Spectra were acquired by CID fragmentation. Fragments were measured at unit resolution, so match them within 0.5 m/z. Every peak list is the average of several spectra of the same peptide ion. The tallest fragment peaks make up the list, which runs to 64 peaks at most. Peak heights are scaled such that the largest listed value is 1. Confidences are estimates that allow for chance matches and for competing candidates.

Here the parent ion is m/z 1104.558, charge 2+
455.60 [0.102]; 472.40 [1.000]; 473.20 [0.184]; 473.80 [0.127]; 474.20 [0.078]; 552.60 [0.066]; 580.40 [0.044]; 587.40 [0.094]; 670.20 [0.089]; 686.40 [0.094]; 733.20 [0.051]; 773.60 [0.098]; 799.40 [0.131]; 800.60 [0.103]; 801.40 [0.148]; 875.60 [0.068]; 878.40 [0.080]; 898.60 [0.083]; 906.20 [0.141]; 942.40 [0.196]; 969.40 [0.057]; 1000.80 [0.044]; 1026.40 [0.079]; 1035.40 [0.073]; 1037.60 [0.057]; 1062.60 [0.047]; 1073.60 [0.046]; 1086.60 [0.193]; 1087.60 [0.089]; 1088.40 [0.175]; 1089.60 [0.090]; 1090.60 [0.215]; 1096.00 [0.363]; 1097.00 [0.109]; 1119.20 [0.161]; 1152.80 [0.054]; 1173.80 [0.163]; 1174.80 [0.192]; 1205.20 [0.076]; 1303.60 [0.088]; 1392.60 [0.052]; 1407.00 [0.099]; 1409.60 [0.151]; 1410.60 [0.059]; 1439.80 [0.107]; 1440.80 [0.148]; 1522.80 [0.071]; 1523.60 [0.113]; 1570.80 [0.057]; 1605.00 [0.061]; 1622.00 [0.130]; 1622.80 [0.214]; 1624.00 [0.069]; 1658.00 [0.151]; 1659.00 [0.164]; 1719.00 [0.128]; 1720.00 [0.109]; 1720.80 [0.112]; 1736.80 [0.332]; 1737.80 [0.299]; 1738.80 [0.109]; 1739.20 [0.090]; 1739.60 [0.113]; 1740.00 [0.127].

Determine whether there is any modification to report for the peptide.
Nope.

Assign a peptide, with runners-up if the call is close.
LVNSHSMHETSSVLVDPVTR
Reliability: 0.99

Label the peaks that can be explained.
472.40 -> y4, 473.20 -> y4 iso1, 587.40 -> y5, 686.40 -> y6, 799.40 -> y7, 878.40 -> a8, 898.60 -> y8, 1035.40 -> b9, 1096.00 -> precursor-18^2, 1173.80 -> y11, 1392.60 -> b13-17, 1409.60 -> b13, 1410.60 -> b13 iso1, 1439.80 -> y13, 1522.80 -> b14, 1570.80 -> y14, 1605.00 -> b15-17, 1622.00 -> b15, 1658.00 -> y15, 1659.00 -> y15 iso1, 1719.00 -> b16-18, 1720.00 -> b16-18 iso1, 1736.80 -> b16, 1737.80 -> b16 iso1

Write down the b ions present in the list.
b9, b13, b14, b15 and b16.

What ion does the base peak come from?
m/z 472.40 represents y4, namely the last 4 residues (PVTR), charge 1+.

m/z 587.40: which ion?
The peak at m/z 587.40 is assigned to y5, which represents the last 5 residues (DPVTR), charge 1+.

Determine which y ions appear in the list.
y4, y5, y6, y7, y8, y11, y13, y14 and y15.